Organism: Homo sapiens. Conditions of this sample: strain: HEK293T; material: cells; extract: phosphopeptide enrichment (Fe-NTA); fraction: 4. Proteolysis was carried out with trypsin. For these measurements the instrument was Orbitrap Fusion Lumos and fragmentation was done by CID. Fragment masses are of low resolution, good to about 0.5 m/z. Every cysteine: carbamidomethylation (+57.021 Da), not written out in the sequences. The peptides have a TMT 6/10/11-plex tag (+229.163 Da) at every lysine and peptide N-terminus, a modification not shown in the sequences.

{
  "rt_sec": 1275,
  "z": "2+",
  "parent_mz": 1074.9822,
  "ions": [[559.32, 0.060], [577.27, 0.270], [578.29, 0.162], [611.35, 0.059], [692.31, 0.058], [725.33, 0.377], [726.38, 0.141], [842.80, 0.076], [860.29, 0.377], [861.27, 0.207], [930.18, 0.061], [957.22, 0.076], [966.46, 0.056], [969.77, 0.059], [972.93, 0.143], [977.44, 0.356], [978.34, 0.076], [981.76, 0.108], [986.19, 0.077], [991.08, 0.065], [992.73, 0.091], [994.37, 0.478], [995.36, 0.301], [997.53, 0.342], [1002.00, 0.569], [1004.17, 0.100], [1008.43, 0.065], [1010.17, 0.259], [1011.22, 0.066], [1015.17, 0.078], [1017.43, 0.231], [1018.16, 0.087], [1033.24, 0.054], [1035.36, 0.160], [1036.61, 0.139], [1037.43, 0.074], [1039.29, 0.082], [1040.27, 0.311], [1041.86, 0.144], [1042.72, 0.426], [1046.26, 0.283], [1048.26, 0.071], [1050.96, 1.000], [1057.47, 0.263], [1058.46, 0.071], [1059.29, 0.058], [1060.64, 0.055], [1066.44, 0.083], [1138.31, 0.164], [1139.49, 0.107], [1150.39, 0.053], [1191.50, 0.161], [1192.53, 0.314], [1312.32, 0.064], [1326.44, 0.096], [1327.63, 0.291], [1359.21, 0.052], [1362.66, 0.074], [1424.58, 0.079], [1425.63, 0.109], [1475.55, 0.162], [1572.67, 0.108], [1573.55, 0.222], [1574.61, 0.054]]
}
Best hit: SYMNPGDQS[+79.9663]PADSNK (confidence 99%)
Modifications: phosphorylation on S9
Theoretical neutral mass: 2147.9600 Da
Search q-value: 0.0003
Protein match: Transcription factor AP-2 gamma (TFAP2C, Q92754)
Taxon: Homo sapiens
Fragment annotation: b7 = 994.37, b4 = 725.33, y6 = 860.29, b7 M+1 = 995.36, y10 = 1327.63, y3 = 577.27, y8-H3PO4 = 1057.47, b9-H3PO4 = 1191.50, b4 M+1 = 726.38, b12 = 1572.67, y11-H3PO4 = 1326.44, y11 = 1424.58, y8-H3PO4 M+1 = 1058.46, y3-H2O = 559.32, b3 = 611.35, y4 = 692.31, a7 = 966.46